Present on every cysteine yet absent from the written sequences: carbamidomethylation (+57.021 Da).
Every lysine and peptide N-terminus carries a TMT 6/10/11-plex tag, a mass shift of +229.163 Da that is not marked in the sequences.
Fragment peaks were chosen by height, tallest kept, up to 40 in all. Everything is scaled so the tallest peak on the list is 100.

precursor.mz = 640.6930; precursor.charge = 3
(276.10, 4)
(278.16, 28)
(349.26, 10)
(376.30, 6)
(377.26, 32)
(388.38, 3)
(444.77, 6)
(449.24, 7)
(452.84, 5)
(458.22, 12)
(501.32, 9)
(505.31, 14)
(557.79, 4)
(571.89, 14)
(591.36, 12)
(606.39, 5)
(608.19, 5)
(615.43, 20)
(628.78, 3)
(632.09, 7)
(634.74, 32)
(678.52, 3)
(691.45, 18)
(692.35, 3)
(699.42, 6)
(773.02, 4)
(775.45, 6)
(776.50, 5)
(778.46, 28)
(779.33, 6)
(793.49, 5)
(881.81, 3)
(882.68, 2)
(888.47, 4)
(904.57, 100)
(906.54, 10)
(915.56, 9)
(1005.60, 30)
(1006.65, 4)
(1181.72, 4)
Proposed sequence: EFSLSIVHSWEK (almost certain, 99%)
Mods: only the fixed ones
Formula: C84[13C]8H140N18[15N]2O24
Mass error: +0.7 ppm
Explained intensity: 48%
Bond coverage: 7 of 11
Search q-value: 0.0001
Source protein: Peroxisomal ATPase PEX1 (PEX1, O43933)
Organism: Homo sapiens
Neutral mass: 1919.057 Da
Peak identities:
mz,ion
376.30,y1
444.77,b6-H2O(2+)
458.22,y5(2+)
505.31,y2
571.89,b8(2+)
606.39,b9-H2O(2+)
615.43,b9(2+)
634.74,precursor-H2O(3+)
678.52,a4
691.45,y3
692.35,y3 13C
775.45,b5-H2O
778.46,y4
779.33,y4 13C
793.49,b5
888.47,b6-H2O
906.54,b6
915.56,y5
1005.60,b7
1006.65,b7 13C

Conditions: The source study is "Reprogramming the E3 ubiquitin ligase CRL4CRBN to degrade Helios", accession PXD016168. Organism of origin: Homo sapiens. Conditions of this sample: run type: fraction series; strain: Jurkat; material: cells; health: T-cell acute lymphoblastic leukemia cell line; time: 4 hours; tmt channels: vehicle (DMSO) x3, ALV1 1 µM, ALV2 1 µM; fraction: 14. The digestion used trypsin. Tandem mass spectra were obtained on Orbitrap Fusion Lumos by means of CID fragmentation. The fragment scans are low resolution (about ±0.5 m/z).